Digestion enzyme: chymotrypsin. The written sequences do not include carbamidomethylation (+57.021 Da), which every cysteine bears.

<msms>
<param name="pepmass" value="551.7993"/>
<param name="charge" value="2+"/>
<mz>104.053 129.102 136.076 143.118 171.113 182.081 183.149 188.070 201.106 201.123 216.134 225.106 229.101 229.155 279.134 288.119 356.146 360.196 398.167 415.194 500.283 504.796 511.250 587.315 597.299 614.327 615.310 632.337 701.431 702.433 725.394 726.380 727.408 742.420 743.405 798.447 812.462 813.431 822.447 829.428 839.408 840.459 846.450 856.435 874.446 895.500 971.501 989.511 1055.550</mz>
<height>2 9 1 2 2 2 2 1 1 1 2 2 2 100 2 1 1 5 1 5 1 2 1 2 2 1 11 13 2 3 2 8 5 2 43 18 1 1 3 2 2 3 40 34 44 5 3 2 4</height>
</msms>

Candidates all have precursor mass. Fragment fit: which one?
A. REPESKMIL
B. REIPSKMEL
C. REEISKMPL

REEISKMPL, listed as C.

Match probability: 99%
Fragment annotation: 229.155 [y(2)] | 360.196 [y(3)] | 415.194 [b(3)] | 615.310 [b(5)] | 743.405 [b(6)] | 874.446 [b(7)] | 971.501 [b(8)] | 398.167 [b(3)-NH3] | 511.250 [b(4)-NH3] | 597.299 [b(5)-H2O] | 725.394 [b(6)-H2O] | 726.380 [b(6)-NH3] | 856.435 [b(7)-H2O] | 587.315 [a(5)] | 846.450 [a(7)] | 201.106 [internal MP-CO] | 201.123 [internal IS] | 216.134 [internal SK] | 229.101 [internal MP] | 104.053 [M immonium]